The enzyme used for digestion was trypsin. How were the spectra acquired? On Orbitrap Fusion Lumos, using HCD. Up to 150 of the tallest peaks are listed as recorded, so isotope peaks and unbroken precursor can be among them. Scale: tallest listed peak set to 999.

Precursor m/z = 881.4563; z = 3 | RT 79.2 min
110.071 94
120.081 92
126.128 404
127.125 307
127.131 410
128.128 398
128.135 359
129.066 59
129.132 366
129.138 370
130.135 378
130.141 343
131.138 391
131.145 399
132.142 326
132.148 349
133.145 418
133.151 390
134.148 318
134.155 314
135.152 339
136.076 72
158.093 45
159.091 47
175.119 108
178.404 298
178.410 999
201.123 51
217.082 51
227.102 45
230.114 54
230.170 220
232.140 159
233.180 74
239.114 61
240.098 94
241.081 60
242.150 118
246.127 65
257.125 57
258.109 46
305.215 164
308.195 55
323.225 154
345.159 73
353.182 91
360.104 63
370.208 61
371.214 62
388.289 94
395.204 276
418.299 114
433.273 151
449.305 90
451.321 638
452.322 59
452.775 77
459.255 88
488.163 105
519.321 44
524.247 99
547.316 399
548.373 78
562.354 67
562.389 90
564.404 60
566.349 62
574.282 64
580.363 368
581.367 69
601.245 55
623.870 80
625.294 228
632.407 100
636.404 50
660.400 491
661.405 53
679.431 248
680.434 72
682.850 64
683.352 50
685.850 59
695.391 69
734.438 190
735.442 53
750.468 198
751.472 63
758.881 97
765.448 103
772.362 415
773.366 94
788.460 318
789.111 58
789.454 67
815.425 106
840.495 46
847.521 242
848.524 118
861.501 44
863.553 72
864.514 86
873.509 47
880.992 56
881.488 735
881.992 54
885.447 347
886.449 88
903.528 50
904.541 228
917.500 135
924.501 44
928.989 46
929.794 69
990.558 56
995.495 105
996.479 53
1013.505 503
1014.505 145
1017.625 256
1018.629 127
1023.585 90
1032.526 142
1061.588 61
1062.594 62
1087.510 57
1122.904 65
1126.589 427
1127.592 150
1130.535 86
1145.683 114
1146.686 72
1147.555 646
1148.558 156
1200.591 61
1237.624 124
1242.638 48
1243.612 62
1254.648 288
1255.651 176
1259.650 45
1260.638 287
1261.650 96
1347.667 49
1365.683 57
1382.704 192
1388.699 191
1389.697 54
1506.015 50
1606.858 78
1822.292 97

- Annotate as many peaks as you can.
  y(1) (175.12), y(2) (232.14), y(3) (395.20), y(4) (524.25), y(5) (625.29), y(6) (772.36), y(7) (885.45), y(8) (1013.51), y(9) (1126.59), y(10) (1254.65), y(11) (1382.70), b(1) (433.27), b(2) (547.32), b(3) (660.40), b(4) (788.46), b(5) (917.50), b(6) (1032.53), b(7) (1147.56), b(8) (1260.64), b(9) (1388.70), y(1)-NH3 (158.09), y(8)-H2O (995.50), y(8)-NH3 (996.48), y(10)-NH3 (1237.62), y(11)-NH3 (1365.68), y(11)-H2O(2+) (682.85), b(7)-NH3 (1130.54), b(8)-H2O (1242.64), b(8)-NH3 (1243.61), a(2) (519.32), a(3) (632.41), int. QE-CO (230.11), int. QE-H2O (240.10), int. IQ (242.15), int. QQ (257.13), int. QE (258.11), int. EDD (360.10), int. LQQ (370.21), int. QEDD (488.16), F immonium (120.08), Y immonium (136.08), intact tag (305.22), tag reporter (126.13), tag reporter (127.13), tag reporter (127.13), tag reporter (128.13), tag reporter (128.14), tag reporter (129.13), tag reporter (129.14), tag reporter (130.14), tag reporter (130.14), tag reporter (131.14), tag reporter (131.15), tag reporter (132.14), tag reporter (132.15), tag reporter (133.15), tag reporter (133.15), tag reporter (134.15), tag reporter (134.16), tag reporter (135.15), b(3)+i (661.41), y(11)-H2O(2+)+i (683.35), y(6)+i (773.37), y(7)+i (886.45), y(8)+i (1014.51), y(9)+i (1127.59), b(7)+i (1148.56), y(10)+i (1255.65), b(8)+i (1261.65), b(9)+i (1389.70)

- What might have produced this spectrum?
  [TMTpro]-QNIQEDDLQQLQLFTEYGR - 90%

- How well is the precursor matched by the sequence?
  The mass error is +6.1 ppm, as the calculated m/z is 881.4509.

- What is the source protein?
  Atlastin-3 (ATL3, Q6DD88), residues 176 to 194.